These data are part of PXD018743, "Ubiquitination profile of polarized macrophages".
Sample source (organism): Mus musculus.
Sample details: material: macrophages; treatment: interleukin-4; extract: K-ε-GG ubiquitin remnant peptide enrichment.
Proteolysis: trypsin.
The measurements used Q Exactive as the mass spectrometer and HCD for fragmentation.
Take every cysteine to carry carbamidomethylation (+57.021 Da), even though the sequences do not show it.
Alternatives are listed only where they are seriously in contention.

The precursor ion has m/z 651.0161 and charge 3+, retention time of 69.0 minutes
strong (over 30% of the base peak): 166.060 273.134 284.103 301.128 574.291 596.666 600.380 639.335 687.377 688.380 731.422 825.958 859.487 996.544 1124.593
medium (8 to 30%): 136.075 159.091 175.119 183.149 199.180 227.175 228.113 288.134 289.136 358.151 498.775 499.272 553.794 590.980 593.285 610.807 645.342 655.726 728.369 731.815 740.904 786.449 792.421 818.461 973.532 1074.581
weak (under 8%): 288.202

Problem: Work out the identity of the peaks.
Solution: 136.075 (imm(Y)), 175.119 (y_1), 199.180 (internal LL-CO), 227.175 (internal LL), 273.134 (a_2), 288.202 (y_2), 301.128 (b_2), 358.151 (b_3), 498.775 (y_8^2), 499.272 (y_8^2 isotope), 600.380 (y_5), 610.807 (b_11^2), 645.342 (p-NH3^3), 728.369 (b_7), 731.422 (y_6), 740.904 (y_13^2), 825.958 (y_15^2), 859.487 (y_7), 996.544 (y_8), 1124.593 (y_9)

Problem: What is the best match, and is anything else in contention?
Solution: YHGLSGLVQHQMAQLLR, near certain, 99%

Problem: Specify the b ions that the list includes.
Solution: b2, b3, b7 and b11.

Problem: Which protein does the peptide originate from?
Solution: 1-aminocyclopropane-1-carboxylate synthase-like protein 1 (Accs, A2AIG8), residues 353 to 369.

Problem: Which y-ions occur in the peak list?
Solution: y1, y2, y5, y6, y7, y8, y9, y13 and y15.

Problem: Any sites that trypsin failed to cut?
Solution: No, none.